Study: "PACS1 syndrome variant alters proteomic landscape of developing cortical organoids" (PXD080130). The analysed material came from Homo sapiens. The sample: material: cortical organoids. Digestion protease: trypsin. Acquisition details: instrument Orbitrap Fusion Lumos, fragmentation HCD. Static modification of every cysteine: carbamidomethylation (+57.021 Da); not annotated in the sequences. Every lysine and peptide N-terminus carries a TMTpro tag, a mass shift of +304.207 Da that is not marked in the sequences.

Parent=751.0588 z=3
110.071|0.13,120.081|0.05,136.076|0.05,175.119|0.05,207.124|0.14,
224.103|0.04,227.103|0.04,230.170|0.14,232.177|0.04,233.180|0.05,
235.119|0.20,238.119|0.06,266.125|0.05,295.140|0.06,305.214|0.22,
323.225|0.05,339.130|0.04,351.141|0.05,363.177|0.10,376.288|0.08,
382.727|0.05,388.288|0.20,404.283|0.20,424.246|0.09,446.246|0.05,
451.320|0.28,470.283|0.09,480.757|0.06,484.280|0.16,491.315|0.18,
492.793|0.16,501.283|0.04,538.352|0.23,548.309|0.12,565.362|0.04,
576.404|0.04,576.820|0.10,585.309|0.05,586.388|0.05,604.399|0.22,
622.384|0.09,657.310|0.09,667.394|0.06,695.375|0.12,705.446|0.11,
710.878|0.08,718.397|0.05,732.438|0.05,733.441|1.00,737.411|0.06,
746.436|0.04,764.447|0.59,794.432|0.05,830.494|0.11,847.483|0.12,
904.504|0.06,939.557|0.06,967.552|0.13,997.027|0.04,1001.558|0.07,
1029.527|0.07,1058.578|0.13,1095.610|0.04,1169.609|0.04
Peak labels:
m/z 451.32: y1
m/z 538.35: y2
m/z 667.39: y3
m/z 764.45: y4
m/z 382.73: y4^2
m/z 404.28: b1
m/z 491.32: b2
m/z 604.40: b3
m/z 733.44: b4
m/z 830.49: b5
m/z 967.55: b6
m/z 484.28: b6^2
m/z 1095.61: b7
m/z 548.31: b7^2
m/z 576.82: b8^2
m/z 746.44: y4-H2O
m/z 847.48: y5-H3PO4
m/z 424.25: y5-H3PO4^2
m/z 904.50: y6-H3PO4
m/z 1001.56: y7-H3PO4
m/z 501.28: y7-H3PO4^2
m/z 1058.58: y8-H3PO4
m/z 710.88: y11-H3PO4^2
m/z 586.39: b3-H2O
m/z 695.38: b11-H3PO4^2
m/z 376.29: a1
m/z 576.40: a3
m/z 705.45: a4
m/z 939.56: a6
m/z 718.40: precursor-H3PO4^3
m/z 207.12: internal PH-CO
m/z 227.10: internal EP
m/z 235.12: internal PH
m/z 266.13: internal HQ
m/z 363.18: internal PHQ
m/z 110.07: H immonium
m/z 305.21: whole tag
Putative peptide: VSLEPHQGPGT(ph)PESK
Chance of being right: 0.99
Molecular formula: C83[13C]14H158N21[15N]4O33P; Mass error: +0.1 ppm; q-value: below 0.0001; Protein: Nuclear mitotic apparatus protein 1 (NUMA1, Q14980); Neutral mass: 2250.155 Da